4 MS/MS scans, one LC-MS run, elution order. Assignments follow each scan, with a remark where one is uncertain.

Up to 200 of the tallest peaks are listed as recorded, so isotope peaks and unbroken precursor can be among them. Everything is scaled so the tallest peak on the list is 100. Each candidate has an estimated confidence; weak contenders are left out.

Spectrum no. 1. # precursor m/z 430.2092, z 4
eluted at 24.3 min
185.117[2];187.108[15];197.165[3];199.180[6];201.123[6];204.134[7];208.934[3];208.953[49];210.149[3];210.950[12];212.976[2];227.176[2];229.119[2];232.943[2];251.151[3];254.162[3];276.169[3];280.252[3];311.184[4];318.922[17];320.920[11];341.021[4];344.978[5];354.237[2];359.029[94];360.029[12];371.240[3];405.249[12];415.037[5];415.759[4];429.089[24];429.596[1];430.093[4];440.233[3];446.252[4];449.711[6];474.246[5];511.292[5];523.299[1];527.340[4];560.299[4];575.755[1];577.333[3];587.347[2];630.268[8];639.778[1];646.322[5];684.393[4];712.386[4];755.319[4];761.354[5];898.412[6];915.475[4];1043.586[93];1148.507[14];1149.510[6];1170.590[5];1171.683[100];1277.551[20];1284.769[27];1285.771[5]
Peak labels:
a(2): 199.180
b(2): 227.176
y(7)++: 449.711
y(10)-H2O++: 630.268
y(5): 646.322
y(6): 761.354
y(7): 898.412
y(9): 1148.507
y(9) isotope: 1149.510
y(10): 1277.551
Leading candidate: IIDVESYHDNN[Deamidated]NKR
ID confidence: doubtful, 35%
Other possibilities: IIDVESYHDN[Deamidated]NNKR [doubtful, 30%]; IIDVESYHDNNN[Deamidated]KR [doubtful, 25%]

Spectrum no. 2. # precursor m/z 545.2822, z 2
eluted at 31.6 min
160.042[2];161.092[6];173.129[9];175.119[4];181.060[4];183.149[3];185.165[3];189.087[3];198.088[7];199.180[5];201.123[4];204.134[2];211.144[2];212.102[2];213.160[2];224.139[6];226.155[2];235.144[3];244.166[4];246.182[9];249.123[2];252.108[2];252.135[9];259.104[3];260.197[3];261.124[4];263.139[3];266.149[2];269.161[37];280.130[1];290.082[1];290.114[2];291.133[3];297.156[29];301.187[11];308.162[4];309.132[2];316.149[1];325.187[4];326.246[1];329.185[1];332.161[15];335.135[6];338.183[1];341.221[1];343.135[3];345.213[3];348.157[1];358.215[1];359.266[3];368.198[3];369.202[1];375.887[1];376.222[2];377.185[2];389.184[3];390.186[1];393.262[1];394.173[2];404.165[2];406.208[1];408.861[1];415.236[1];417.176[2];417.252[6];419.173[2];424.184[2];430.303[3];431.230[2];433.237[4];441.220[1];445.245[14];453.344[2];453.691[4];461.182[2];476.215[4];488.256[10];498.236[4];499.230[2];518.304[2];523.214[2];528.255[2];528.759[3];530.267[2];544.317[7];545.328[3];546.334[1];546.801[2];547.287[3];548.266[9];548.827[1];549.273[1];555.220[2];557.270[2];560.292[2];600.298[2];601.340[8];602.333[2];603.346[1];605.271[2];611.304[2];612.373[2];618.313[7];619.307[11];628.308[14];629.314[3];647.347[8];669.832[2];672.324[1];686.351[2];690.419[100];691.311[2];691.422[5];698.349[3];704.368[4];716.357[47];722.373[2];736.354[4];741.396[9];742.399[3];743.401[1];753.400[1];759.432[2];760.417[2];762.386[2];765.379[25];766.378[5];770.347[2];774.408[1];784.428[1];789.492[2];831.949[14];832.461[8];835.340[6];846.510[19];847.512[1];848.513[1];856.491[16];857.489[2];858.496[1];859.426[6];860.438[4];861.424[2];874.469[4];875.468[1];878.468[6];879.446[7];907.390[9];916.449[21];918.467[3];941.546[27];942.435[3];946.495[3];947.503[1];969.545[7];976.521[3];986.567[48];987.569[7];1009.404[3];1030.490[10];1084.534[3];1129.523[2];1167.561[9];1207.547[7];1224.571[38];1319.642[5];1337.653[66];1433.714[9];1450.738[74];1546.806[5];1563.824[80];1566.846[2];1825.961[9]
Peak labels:
b(2): 212.102
y(2)-H2O: 226.155
y(2): 244.166
b(3)-NH3: 308.162
b(3): 325.187
y(3): 345.213
y(8)++: 488.256
y(5)-H2O: 600.298
y(5): 618.313
y(6): 765.379
y(6) isotope: 766.378
y(7)-NH3: 861.424
y(7): 878.468
Leading candidate: NPLFE[Carbamidomethyl]STPK
ID confidence: tentative, 40%

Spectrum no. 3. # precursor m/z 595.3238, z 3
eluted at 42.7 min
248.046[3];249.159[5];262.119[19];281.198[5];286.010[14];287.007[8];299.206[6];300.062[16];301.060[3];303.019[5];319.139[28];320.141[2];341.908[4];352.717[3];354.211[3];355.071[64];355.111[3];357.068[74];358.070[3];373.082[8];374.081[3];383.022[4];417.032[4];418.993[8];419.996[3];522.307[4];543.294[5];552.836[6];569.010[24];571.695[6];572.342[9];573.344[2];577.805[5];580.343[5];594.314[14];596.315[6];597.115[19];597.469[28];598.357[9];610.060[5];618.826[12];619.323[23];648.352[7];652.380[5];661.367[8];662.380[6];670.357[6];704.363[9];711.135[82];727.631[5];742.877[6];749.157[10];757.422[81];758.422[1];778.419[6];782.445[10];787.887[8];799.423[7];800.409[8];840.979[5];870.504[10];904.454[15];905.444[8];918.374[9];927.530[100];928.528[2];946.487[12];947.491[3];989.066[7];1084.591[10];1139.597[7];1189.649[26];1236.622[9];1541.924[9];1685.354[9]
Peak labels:
b(3)-H2O: 281.198
b(3): 299.206
y(10)++: 618.826
b(11)++: 619.323
y(12)++: 742.877
y(13)++: 799.423
b(9): 927.530
b(9) isotope: 928.528
y(9): 1139.597
y(10): 1236.622
Leading candidate: GKIFTPPVSYFRQDK isolated at M+1
ID confidence: tentative, 40%

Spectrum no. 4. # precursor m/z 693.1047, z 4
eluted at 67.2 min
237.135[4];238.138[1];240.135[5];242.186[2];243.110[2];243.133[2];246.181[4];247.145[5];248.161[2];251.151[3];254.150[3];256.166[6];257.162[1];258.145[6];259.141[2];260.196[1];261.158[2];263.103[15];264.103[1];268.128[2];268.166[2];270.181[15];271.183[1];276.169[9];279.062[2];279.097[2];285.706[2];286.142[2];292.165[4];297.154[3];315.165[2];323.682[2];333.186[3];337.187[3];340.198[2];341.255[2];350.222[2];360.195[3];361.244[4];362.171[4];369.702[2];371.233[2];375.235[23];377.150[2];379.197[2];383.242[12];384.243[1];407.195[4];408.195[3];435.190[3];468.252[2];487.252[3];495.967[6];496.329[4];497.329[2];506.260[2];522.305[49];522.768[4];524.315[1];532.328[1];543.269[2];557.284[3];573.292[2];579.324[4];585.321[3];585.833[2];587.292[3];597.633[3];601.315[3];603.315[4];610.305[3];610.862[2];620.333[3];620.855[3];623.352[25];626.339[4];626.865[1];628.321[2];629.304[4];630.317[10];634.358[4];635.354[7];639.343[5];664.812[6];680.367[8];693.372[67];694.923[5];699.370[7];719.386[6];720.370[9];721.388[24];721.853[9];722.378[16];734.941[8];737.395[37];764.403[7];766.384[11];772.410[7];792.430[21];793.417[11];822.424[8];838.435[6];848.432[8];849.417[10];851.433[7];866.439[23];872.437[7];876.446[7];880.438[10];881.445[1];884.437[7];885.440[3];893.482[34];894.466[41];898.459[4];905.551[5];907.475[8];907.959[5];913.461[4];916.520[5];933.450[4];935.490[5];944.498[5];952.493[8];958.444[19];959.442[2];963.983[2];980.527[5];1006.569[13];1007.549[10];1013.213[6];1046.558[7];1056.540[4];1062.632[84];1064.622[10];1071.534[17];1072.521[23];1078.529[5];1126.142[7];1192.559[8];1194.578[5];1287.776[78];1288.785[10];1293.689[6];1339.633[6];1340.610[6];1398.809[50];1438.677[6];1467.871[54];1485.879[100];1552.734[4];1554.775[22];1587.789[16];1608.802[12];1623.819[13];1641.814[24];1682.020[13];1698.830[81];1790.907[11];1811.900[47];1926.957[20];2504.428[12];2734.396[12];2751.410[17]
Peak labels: nothing assigned
Leading candidate: not identified

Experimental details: The sample was prepared from Candida albicans. The study develops mass spectrometry and bioinformatics pipelines to detect low-level amino acid misincorporation across the Candida albicans proteome. It compares a wild-type strain with an engineered strain that misincorporates leucine at high levels at CUG codons. Each lysate was split into 8 gel fractions, and the fractions were reinjected using exclusion lists. Glass-bead lysis, then 12% SDS-PAGE with 8 gel fractions per lane and in-gel tryptic digestion. C18 nanoLC with a 92 min gradient on a Q Exactive, DDA top-10 HCD. Reinjections used exclusion lists of the most abundant peptides. Sample conditions: strain: T0; genotype: wild type; material: cells; medium: YPD; time: exponential phase (OD 1.0-1.5). For digestion, trypsin was used. The measurements were made on Q Exactive.